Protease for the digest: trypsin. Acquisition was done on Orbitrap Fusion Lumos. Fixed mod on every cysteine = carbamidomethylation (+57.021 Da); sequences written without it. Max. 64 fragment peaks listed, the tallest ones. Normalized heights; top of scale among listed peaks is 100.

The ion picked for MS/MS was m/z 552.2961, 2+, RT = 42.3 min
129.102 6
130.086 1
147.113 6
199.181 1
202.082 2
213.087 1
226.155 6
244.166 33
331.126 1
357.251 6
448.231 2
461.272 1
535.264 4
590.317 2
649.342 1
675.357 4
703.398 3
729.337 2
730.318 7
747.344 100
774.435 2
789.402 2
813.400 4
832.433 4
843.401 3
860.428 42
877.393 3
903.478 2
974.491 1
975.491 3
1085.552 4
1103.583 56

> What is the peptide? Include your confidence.
RYQSPDLPK (99%)

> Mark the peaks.
| m/z | ion |
|---|---|
| 147.113 | y1 +K |
| 244.166 | y2 +P |
| 357.251 | y3 +L |
| 448.231 | b3 +RYQ |
| 535.264 | b4 +S |
| 747.344 | b6 +PD |
| 860.428 | b7 +L |
| 129.102 | y1-H2O |
| 130.086 | y1-NH3 |
| 226.155 | y2-H2O |
| 729.337 | b6-H2O |
| 730.318 | b6-NH3 |
| 843.401 | b7-NH3 |
| 832.433 | a7 |
| 1103.583 | precursor |
| 213.087 | internal PD |

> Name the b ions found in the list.
b3, b4, b6 and b7.

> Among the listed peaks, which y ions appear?
y1, y2 and y3.